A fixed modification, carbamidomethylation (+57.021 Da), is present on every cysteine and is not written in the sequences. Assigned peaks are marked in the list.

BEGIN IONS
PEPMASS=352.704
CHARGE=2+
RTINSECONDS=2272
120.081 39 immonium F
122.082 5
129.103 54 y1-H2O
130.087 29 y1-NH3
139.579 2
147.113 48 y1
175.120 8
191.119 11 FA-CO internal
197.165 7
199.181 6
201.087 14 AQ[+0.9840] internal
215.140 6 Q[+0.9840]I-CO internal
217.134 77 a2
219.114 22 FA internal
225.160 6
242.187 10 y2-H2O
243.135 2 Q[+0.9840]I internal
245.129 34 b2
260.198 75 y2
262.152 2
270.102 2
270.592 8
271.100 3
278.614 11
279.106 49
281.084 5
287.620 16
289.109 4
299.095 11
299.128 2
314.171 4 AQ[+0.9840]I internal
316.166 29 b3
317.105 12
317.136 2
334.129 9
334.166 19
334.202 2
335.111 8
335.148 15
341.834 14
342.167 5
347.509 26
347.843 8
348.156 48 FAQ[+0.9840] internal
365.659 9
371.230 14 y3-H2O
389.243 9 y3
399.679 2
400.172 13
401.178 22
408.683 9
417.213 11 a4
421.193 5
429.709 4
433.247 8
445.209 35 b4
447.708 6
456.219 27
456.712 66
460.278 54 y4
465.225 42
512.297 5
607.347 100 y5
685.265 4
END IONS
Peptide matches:
1) PFAQ[+0.9840]IK | 99%
Mods: deamidation on Q4
Chemical formula: C34H53N7O9
Calculated monoisotopic mass: 703.3905 Da
Organism: Homo sapiens
Measured neutral mass: 703.393 Da
Stretches of unproven order: none

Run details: The sample originates from Homo sapiens. enzyme=trypsin. Fragmentation used: HCD.